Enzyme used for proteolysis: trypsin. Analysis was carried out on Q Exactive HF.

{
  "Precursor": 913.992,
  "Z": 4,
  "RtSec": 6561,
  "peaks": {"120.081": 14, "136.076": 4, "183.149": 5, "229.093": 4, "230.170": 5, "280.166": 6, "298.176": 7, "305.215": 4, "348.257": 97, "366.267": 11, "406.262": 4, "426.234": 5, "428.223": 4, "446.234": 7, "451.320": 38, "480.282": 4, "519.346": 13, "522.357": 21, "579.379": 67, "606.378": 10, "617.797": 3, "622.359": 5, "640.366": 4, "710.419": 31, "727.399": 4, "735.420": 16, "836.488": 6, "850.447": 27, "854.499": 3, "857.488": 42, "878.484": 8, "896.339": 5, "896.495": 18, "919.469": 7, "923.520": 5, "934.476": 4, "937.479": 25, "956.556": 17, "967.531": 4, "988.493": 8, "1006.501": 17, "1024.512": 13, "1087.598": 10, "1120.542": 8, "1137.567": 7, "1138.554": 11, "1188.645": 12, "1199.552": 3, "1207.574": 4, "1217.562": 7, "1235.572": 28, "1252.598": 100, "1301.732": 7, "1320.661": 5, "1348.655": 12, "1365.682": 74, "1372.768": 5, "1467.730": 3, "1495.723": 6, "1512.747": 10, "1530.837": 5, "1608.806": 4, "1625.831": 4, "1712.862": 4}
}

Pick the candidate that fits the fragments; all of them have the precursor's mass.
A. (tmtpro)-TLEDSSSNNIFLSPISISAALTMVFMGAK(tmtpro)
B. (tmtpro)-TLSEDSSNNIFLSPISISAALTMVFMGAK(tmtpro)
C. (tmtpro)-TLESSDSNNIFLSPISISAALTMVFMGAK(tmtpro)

B, which is (tmtpro)-TLSEDSSNNIFLSPISISAALTMVFMGAK(tmtpro). Matches among the b and y ions: 22 for A, 24 for B and 22 for C.

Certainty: 0.99
Explained peaks:
ion	m/z
b9	1252.598
b10	1365.682
y3	579.379
y5	857.488
y1	451.320
y4	710.419
b9-NH3	1235.572
b5	850.447
b6	937.479
y2	522.357
y6	956.556
b7-H2O	1006.501
b4	735.420
immonium F	120.081
b2	519.346
b7	1024.512
b10-NH3	1348.655
y8	1188.645
b8	1138.554
b11	1512.747
y7	1087.598
b3	606.378
b8-H2O	1120.542
b6-H2O	919.469
LSP internal	298.176
y9	1301.732
b11-NH3	1495.723
LSP-H2O internal	280.166
y12	1530.837
y10	1372.768
intact tag	305.215
b12	1625.831
b13	1712.862
b1	406.262
NN internal	229.093
b12-NH3	1608.806